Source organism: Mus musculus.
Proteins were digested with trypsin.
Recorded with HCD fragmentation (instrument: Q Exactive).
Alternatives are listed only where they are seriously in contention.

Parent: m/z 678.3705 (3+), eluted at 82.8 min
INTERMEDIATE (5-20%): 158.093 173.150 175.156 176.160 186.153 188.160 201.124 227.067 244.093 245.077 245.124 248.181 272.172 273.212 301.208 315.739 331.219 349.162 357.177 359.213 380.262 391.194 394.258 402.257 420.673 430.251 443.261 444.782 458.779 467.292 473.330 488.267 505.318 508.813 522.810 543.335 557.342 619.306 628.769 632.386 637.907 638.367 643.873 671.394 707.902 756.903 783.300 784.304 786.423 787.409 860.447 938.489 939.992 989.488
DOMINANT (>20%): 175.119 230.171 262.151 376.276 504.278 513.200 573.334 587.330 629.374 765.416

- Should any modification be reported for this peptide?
  Yes, the peptide carries a TMT 6/10/11-plex tag on the N-terminus, a TMT 6/10/11-plex tag on K2 and deamidation on Q11.

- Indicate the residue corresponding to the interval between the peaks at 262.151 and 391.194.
  The gap is 129.043, which matches glutamine (Q) with deamidation, residue mass 129.043.

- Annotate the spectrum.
    175.119 y1 +R
  262.151 y2 +S
  391.194 y3 +Q[Deamidated]
  504.278 y4 +I
  619.306 y5 +D
  860.447 y7 +LQ
  989.488 y8 +E
  301.208 b1 +[TMT6plex]-A
  394.258 b3²⁺ +K[TMT6plex]E
  458.779 b4²⁺ +E
  522.810 b5²⁺ +Q
  587.330 b6²⁺ +E
  643.873 b7²⁺ +L
  707.902 b8²⁺ +Q
  765.416 b9²⁺ +D
  158.093 y1-NH3
  245.124 y2-NH3
  756.903 b9-NH3²⁺
  273.212 a1
  244.093 internal-QD
  357.177 internal-LQD
  230.171 tag ion

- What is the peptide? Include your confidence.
  [TMT6plex]-AK[TMT6plex]EEQELQDIQ[Deamidated]SR
Confidence in the match: very high

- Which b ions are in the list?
  b1, b3, b4, b5, b6, b7, b8 and b9.

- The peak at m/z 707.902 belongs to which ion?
  At m/z 707.902: b8²⁺, corresponding to the first 8 residues (AKEEQELQ), charge 2+.

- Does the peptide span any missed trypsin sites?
  Missed sites: 1, after K2.